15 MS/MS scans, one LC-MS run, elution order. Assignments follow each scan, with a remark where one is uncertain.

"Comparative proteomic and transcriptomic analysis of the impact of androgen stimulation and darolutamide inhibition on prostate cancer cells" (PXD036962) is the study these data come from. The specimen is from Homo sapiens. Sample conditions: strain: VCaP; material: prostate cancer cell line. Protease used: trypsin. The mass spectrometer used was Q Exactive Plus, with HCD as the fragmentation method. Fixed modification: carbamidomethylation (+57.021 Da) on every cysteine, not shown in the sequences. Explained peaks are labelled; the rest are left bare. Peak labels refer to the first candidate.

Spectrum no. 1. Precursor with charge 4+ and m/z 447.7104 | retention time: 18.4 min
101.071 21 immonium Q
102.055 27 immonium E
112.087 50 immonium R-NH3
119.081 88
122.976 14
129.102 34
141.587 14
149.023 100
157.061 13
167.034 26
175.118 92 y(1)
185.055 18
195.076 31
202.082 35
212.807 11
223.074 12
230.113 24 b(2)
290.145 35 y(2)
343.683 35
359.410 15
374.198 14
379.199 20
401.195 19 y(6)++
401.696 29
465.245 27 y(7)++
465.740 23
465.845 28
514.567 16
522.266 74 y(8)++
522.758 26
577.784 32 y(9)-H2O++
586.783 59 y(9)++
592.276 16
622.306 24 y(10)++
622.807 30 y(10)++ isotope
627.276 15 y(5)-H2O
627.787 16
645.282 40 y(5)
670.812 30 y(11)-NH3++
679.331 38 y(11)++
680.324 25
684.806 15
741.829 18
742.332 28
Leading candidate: TQSNNAENKRPEEDR, 0.99
Mods: none | Precursor mass error: -3.9 ppm | Bonds covered: 10 of 14 | Precursor neutral mass: 1786.812 Da

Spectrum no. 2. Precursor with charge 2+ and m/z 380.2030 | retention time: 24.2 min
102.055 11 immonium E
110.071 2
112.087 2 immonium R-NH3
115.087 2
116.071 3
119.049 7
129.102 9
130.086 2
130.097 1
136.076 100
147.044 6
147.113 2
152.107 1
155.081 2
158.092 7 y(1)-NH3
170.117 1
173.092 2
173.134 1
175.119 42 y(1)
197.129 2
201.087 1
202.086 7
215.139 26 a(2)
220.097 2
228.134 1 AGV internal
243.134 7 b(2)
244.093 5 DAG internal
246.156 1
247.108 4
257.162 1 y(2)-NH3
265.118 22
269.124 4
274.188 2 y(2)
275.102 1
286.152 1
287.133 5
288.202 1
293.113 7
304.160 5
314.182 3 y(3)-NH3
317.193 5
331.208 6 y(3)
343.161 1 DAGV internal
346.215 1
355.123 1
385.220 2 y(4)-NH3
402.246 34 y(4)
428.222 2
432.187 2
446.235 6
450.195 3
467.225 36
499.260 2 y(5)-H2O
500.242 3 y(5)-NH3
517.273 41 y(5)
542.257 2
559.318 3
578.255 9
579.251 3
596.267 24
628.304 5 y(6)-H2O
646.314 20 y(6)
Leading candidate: LEDAGVR, 0.99
Mods: none | Precursor mass error: -1.1 ppm | Bonds covered: 6 of 6 | Precursor neutral mass: 758.391 Da

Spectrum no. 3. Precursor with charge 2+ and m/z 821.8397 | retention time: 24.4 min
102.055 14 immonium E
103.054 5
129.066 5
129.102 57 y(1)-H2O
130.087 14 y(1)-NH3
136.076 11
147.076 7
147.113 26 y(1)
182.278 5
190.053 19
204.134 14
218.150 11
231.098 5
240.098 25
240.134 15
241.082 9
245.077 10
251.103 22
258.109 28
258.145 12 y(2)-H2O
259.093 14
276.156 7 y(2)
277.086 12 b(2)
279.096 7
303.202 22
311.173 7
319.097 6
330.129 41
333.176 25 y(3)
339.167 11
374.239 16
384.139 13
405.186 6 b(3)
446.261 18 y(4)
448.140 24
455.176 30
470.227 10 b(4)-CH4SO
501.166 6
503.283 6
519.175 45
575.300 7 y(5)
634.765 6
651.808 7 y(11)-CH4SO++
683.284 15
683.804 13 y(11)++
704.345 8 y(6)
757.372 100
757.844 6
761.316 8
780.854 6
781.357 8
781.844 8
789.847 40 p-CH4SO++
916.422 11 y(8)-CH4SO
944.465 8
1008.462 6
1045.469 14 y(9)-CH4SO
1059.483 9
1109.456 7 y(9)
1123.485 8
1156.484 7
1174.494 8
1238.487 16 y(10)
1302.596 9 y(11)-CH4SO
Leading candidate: M[Oxidation]EKEEM[Oxidation]EEELGEK, 0.90
Mods: oxidation on M1 and oxidation on M6 | Precursor mass error: -6.2 ppm | Bonds covered: 9 of 12 | Precursor neutral mass: 1641.665 Da

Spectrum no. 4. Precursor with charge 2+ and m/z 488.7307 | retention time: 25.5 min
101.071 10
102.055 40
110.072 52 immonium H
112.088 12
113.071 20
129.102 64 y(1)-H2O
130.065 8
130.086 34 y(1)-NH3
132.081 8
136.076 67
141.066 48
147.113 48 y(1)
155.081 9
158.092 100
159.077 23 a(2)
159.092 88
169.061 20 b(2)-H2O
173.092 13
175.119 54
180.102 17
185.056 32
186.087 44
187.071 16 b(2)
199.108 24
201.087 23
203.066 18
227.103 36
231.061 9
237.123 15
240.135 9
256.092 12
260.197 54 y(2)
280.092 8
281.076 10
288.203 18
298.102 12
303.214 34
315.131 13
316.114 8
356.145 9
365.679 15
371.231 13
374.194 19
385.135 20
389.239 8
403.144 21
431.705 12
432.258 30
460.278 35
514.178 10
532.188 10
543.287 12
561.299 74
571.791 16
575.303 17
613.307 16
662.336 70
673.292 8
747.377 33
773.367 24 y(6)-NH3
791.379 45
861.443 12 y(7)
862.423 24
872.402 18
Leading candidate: DAFMDHLK, 0.30 or EANDM[Oxidation]PKR, 0.15
The evidence is split between these peptides.
Precursor neutral mass: 975.447 Da

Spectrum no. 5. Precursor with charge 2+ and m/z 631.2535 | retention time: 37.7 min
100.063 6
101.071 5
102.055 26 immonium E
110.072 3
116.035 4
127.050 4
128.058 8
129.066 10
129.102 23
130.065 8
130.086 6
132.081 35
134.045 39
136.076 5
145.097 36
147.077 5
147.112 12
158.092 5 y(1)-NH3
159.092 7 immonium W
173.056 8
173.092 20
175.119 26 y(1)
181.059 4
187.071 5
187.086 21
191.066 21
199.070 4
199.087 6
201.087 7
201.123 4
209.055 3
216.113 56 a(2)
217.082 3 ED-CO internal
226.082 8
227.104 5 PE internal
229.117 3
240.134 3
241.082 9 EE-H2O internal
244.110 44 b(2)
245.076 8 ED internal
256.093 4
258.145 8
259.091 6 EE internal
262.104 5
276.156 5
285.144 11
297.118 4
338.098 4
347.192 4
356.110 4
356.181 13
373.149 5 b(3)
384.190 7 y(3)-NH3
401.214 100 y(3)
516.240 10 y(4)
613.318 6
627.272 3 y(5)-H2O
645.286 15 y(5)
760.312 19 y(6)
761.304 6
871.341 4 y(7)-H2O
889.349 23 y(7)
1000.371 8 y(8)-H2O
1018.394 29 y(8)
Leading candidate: GWEEDEDPER, 0.99
Mods: none | Precursor mass error: +2.4 ppm | Bonds covered: 7 of 9 | Precursor neutral mass: 1260.492 Da

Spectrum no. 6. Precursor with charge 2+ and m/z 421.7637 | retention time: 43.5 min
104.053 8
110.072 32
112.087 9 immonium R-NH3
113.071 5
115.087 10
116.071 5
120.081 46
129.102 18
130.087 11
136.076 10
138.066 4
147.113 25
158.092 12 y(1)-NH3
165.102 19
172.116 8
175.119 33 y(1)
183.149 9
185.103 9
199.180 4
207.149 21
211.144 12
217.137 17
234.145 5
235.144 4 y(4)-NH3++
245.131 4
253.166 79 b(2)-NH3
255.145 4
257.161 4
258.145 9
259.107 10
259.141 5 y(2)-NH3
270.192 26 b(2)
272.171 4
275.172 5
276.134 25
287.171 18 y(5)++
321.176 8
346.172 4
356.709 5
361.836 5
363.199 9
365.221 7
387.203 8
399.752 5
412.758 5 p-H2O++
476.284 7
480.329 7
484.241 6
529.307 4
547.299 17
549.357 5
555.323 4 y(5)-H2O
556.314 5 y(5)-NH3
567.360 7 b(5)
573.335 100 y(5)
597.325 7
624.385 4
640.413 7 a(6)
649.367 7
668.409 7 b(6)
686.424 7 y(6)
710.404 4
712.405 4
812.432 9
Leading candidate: RISPITR, 0.75 or RIPSITR, 0.05
These differ by one swap of neighbours.
Precursor neutral mass: 841.513 Da
Probably mixed in: MLIYSSK, charge 2, m/z 421.23; its peaks: y(1) 147.11, y(2) 234.15, b(2) 245.13, y(3) 321.18, y(4) 484.24, y(5) 597.33, y(6) 710.40

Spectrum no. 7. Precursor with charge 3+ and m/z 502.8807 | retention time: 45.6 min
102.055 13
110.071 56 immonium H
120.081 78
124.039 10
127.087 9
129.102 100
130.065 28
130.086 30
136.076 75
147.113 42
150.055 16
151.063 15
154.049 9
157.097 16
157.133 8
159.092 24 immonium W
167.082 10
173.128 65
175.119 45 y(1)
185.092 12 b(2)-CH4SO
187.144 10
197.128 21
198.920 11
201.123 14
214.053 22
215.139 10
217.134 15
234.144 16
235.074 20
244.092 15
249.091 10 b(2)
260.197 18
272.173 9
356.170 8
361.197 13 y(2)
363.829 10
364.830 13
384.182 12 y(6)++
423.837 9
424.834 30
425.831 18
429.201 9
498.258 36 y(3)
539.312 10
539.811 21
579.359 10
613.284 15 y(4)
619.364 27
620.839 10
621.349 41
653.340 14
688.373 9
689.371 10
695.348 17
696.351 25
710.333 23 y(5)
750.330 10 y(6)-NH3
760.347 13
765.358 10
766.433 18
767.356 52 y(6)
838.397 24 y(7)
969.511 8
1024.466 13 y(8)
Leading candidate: TM[Oxidation]SM[Oxidation]WAGPDHWR, 0.99
Mods: oxidation on M2 and oxidation on M4 | Precursor mass error: +1.5 ppm | Bonds covered: 9 of 11 | Precursor neutral mass: 1505.620 Da

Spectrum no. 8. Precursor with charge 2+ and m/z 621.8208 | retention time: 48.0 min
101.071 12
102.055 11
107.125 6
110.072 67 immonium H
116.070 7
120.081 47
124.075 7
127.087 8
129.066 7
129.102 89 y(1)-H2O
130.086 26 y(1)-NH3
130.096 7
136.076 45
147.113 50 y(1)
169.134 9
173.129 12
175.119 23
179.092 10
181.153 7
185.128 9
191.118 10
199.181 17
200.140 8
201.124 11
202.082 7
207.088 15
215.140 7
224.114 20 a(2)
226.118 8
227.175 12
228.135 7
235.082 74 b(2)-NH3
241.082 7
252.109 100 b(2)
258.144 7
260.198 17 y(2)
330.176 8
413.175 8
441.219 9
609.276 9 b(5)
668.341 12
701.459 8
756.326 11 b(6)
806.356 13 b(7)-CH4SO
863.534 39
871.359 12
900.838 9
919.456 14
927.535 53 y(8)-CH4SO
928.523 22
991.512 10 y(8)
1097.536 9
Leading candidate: NHPM[Oxidation]LM[Oxidation]NLLK, 0.99
Mods: oxidation on M4 and oxidation on M6 | Precursor mass error: +0.8 ppm | Bonds covered: 5 of 9 | Precursor neutral mass: 1241.627 Da

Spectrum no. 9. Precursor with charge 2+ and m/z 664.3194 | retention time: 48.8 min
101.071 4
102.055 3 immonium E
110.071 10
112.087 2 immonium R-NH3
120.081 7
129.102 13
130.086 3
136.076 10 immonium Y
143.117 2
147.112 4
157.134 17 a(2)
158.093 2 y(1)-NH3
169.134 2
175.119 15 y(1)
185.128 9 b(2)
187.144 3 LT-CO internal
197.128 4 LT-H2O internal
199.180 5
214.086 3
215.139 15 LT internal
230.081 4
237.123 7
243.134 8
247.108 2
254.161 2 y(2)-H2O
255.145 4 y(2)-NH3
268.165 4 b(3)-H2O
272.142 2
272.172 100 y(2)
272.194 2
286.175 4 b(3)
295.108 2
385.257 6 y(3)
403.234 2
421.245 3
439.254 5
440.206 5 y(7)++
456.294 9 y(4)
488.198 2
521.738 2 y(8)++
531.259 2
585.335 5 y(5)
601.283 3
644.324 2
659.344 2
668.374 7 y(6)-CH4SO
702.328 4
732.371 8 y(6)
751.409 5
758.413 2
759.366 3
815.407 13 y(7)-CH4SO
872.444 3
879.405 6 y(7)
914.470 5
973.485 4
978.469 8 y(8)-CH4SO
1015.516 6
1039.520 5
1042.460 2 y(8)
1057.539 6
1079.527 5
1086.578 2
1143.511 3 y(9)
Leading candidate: ALTYM[Oxidation]M[Oxidation]EALPR, 0.90
Mods: oxidation on M5 and oxidation on M6 | Precursor mass error: -5.2 ppm | Bonds covered: 9 of 10 | Precursor neutral mass: 1326.624 Da

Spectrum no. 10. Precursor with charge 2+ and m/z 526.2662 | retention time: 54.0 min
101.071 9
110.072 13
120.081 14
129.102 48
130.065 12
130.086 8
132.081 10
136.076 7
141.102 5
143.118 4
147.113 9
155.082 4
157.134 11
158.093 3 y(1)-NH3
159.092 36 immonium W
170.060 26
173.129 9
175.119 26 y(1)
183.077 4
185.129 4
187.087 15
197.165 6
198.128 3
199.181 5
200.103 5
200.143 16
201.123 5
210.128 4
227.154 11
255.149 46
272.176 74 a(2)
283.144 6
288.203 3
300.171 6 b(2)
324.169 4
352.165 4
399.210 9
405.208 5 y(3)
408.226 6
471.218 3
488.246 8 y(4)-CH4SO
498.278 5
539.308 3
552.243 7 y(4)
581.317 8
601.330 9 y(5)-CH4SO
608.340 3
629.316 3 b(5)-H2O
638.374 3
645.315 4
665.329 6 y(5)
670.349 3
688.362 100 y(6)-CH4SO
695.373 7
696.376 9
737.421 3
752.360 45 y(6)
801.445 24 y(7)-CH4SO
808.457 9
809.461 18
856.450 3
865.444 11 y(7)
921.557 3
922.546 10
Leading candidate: WISIM[Oxidation]TER, 0.99
Mods: oxidation on M5 | Precursor mass error: +1.0 ppm | Bonds covered: 6 of 7 | Precursor neutral mass: 1050.518 Da
Probably mixed in: KLLSSLGGFK, charge 2, m/z 525.32; its peaks: y(1) 147.11, y(4) 408.23, y(6) 608.34, y(7) 695.37, y(8) 808.46

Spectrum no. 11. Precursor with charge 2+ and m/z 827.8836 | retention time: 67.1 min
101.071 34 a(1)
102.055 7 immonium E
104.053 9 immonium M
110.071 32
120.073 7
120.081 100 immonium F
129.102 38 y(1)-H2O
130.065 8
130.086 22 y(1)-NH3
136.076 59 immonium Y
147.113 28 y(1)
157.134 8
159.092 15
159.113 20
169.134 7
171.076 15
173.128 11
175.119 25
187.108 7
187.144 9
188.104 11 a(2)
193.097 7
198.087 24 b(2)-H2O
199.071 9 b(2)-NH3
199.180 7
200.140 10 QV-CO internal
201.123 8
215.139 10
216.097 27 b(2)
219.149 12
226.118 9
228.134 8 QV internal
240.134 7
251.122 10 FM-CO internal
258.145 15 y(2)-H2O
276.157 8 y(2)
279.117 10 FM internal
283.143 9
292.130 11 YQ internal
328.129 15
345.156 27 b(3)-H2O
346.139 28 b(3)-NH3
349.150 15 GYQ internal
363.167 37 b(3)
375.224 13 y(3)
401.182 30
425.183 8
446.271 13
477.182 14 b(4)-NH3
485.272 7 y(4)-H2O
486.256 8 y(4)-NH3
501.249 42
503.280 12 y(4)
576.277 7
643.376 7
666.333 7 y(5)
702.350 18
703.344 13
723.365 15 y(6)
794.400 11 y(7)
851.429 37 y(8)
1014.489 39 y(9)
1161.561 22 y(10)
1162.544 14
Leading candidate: QSFMFYGAGYQVEK, 0.99
Mods: none | Precursor mass error: +1.8 ppm | Bonds covered: 12 of 13 | Precursor neutral mass: 1653.753 Da

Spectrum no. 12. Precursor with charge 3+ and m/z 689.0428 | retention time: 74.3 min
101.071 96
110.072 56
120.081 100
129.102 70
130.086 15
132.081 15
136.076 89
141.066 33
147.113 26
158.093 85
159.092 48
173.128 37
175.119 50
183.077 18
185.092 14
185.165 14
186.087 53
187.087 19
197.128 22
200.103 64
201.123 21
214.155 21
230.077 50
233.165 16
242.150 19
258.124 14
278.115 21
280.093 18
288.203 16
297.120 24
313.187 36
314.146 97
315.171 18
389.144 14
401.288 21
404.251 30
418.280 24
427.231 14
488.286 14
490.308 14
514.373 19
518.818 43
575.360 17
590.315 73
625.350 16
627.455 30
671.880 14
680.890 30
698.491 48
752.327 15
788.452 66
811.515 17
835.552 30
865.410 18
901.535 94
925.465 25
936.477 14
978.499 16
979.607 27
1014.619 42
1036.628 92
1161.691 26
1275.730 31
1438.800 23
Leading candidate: not identified
Precursor neutral mass: 2064.107 Da

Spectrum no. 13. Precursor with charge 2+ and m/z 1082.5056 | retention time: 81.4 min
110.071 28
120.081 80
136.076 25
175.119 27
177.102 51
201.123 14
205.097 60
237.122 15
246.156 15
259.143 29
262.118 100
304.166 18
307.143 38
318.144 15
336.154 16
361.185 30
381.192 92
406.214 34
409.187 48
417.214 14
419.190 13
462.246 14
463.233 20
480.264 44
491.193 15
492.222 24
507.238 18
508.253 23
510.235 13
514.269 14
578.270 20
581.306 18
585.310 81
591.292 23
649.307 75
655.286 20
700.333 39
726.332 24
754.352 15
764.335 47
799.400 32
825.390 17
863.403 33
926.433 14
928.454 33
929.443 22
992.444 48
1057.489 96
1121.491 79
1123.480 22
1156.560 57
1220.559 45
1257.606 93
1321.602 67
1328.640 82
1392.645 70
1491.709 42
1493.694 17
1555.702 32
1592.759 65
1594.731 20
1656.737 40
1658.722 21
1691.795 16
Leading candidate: unknown
Precursor neutral mass: 2162.997 Da

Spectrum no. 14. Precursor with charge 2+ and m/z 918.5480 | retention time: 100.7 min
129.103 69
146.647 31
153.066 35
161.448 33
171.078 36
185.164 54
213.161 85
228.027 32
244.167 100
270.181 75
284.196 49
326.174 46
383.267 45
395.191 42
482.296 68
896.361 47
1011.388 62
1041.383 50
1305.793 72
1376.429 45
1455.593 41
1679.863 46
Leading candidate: unidentified
Precursor neutral mass: 1835.081 Da

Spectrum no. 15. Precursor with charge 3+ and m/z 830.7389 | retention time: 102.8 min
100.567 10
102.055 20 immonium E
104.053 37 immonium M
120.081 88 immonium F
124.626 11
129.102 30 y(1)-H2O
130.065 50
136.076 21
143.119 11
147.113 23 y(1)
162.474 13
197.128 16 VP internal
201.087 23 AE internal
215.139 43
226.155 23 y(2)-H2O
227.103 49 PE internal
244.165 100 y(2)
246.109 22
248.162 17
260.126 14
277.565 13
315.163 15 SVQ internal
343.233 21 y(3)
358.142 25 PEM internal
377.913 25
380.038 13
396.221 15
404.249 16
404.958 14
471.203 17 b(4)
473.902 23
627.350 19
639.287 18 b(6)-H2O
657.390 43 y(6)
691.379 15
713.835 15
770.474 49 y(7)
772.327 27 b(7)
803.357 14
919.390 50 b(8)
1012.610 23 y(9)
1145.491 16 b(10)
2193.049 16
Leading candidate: SHM[Oxidation]VSVDFPEMMAEIISVQVPK, 0.90
Mods: oxidation on M3 | Precursor mass error: -2.2 ppm | Bonds covered: 10 of 21 | Precursor neutral mass: 2489.195 Da